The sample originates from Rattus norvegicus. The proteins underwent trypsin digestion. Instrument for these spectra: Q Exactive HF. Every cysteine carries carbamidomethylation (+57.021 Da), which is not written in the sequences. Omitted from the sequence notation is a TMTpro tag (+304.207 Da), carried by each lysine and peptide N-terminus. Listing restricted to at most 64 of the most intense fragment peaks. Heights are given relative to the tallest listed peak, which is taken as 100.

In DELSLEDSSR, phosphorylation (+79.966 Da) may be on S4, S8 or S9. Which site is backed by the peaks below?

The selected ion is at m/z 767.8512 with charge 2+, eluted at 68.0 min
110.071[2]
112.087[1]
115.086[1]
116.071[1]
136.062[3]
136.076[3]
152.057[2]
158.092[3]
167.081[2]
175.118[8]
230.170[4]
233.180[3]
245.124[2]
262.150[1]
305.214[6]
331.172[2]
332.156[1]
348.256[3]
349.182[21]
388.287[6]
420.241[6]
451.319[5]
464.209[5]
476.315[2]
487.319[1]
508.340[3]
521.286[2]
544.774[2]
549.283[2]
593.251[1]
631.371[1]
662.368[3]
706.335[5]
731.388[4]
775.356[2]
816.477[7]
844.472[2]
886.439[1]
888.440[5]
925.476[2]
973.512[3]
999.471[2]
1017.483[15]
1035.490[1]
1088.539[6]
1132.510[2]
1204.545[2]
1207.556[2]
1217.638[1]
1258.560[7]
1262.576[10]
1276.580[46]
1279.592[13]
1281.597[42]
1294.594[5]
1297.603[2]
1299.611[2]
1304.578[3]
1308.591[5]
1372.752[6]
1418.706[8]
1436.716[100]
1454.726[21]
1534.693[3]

What is seen for y3 at 349.182, y4 at 464.209 and y6 at 706.335 fits S4 and does not fit S8. The modification must be on S4, not on S9, to fit y3 at 349.182, y4 at 464.209 and y6 at 706.335. The modification resides on S4; written in full, DELS(ph)LEDSSR.

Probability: 0.99
Peak labels: [(349.182, "y3"), (1017.483, "y9-98"), (175.118, "y1"), (305.214, "intact tag"), (1088.539, "b7-98"), (420.241, "b1"), (464.209, "y4"), (706.335, "y6"), (888.440, "y8-98"), (731.388, "b4-98"), (662.368, "b3"), (973.512, "b6-98"), (158.092, "y1-17"), (1534.693, "p"), (549.283, "b2"), (245.124, "y2-17"), (844.472, "b5-98"), (775.356, "y7-98"), (331.172, "y3-18"), (521.286, "a2"), (112.087, "immonium R-17"), (332.156, "y3-17"), (593.251, "y5"), (262.150, "y2")]